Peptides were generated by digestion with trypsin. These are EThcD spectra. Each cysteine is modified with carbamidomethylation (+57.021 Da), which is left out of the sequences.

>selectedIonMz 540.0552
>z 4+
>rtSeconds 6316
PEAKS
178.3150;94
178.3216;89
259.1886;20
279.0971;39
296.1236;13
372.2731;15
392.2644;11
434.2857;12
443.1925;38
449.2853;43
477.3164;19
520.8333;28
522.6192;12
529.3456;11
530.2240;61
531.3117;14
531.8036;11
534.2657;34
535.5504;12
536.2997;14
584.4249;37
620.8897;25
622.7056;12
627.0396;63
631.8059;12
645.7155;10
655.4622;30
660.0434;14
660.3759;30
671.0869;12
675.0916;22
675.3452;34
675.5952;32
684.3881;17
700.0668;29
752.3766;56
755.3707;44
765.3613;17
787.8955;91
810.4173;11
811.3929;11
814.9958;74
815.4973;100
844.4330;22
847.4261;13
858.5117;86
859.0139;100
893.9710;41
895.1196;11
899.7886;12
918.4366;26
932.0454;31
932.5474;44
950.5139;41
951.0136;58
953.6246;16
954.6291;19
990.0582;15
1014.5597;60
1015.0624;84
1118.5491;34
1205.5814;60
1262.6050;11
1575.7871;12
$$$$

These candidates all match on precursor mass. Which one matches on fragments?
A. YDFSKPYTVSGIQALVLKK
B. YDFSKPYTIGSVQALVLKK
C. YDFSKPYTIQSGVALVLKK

The peptide is YDFSKPYTVSGIQALVLKK (A).

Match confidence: firm
Peaks accounted for:
259.1886 → z2
279.0971 → b2
296.1236 → c2
372.2731 → z3
392.2644 → z7++
443.1925 → c3
477.3164 → z9++
520.8333 → z10++
530.2240 → c4
535.5504 → prec-H2O++++
584.4249 → z5
620.8897 → z12++
627.0396 → y17+++
631.8059 → c11++
655.4622 → z6
660.0434 → z18+++
660.3759 → z18+++ isotope
752.3766 → c13++
755.3707 → c6
787.8955 → c14++
814.9958 → z15++
815.4973 → z15++ isotope
844.4330 → c15++
858.5117 → z16++
859.0139 → z16++ isotope
893.9710 → c16++
918.4366 → c7
932.0454 → z17++
932.5474 → z17++ isotope
950.5139 → c17++
951.0136 → c17++ isotope
953.6246 → z9
954.6291 → z9+H
1014.5597 → c18++
1015.0624 → c18++ isotope
1118.5491 → c9
1205.5814 → c10
1262.6050 → c11